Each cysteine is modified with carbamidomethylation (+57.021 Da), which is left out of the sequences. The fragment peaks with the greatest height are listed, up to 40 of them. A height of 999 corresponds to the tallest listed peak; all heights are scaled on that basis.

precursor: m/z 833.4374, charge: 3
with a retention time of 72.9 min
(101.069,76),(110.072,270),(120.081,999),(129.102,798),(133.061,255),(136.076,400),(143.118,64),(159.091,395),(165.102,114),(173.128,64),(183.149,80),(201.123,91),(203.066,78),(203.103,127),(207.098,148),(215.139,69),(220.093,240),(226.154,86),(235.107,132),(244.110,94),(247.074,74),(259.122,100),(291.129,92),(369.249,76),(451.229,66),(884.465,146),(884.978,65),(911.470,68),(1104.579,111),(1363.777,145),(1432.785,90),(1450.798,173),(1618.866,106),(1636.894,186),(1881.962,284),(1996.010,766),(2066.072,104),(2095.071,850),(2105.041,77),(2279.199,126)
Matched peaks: {"133.061": "y1", "220.093": "y2", "291.129": "y3", "226.154": "b2", "1363.777": "b12", "1450.798": "b13", "1636.894": "b14", "884.465": "b15++", "1881.962": "b16", "1996.010": "b17", "2095.071": "b18", "1104.579": "b19++", "2279.199": "b20", "203.066": "y2-NH3", "1432.785": "b13-H2O", "1618.866": "b14-H2O", "173.128": "int(TV-CO)", "201.123": "int(TV)", "235.107": "int(AY)", "120.081": "F immonium", "136.076": "Y immonium", "159.091": "W immonium"}
Proposed sequence: KPTVFTRVSAYISWMNNVIASN
Probability correct: 99%
Modified residues: none | Monoisotopic mass: 2497.2788 Da | Explained intensity: 70% | Bond coverage: 11 of 21 | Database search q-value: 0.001 | Protein's organism: Mus musculus | Measured neutral mass: 2497.290 Da | Order not fixed by the main ion series: K1-P2, T3-I12

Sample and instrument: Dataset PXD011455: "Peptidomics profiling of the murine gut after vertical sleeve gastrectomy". This sample is of Mus musculus origin. Sample details: extract: 80% acetonitrile supernatant, HLB solid phase extraction, reduced and alkylated peptides. Was there a digestion step? No, the peptides were measured without protease treatment. Data acquired on Q Exactive.